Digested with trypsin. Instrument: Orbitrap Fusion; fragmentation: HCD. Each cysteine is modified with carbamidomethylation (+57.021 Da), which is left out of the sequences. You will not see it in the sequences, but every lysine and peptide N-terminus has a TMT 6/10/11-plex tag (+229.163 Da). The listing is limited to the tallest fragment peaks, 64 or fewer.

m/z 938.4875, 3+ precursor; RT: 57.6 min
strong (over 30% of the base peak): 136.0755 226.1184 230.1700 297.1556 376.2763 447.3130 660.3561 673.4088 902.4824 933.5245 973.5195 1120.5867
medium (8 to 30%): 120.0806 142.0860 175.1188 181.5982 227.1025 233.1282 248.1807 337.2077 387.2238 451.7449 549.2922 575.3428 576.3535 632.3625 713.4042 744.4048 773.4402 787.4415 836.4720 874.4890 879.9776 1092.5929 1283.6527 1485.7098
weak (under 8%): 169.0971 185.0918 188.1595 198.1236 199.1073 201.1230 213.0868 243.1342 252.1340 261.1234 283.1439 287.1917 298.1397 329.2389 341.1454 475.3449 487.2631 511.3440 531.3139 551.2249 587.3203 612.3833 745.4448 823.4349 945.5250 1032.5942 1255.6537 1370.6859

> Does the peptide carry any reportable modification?
No, nothing to report.

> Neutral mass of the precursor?
Evaluating 3 × (m/z − 1.00728) gives 2812.441 Da.

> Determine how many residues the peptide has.
The peptide has 21 residues.

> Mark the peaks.
y1 +K (376.2763), y2 +A (447.3130), y3 +E (576.3535), y4 +P (673.4088), y4++ (337.2077), y5 +Y (836.4720), y6 +P (933.5245), y7 +V (1032.5942), b1 +G (287.1917), b3 +PF (531.3139), b4 +E (660.3561), b5 +L (773.4402), b6 +E (902.4824), b7 +A (973.5195), b8 +F (1120.5867), b9 +Y (1283.6527), b10 +S (1370.6859), b11 +D (1485.7098), a4 (632.3625), a5 (745.4448), a6 (874.4890), a7 (945.5250), a8 (1092.5929), a9 (1255.6537), internal-DP-CO (185.0918), internal-PQ-CO (198.1236), internal-PE-CO (199.1073), internal-DP (213.0868), internal-PQ (226.1184), internal-PE (227.1025), internal-PY-CO (233.1282), internal-EL (243.1342), internal-PY (261.1234), internal-PQA (297.1556), internal-PEA (298.1397), internal-DPQ (341.1454), imm. F (120.0806), imm. Y (136.0755), cleaved tag (230.1700)

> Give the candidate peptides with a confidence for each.
1. GPFELEAFYSDPQAVPYPEAK - high, 99%

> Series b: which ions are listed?
b1, b3, b4, b5, b6, b7, b8, b9, b10 and b11.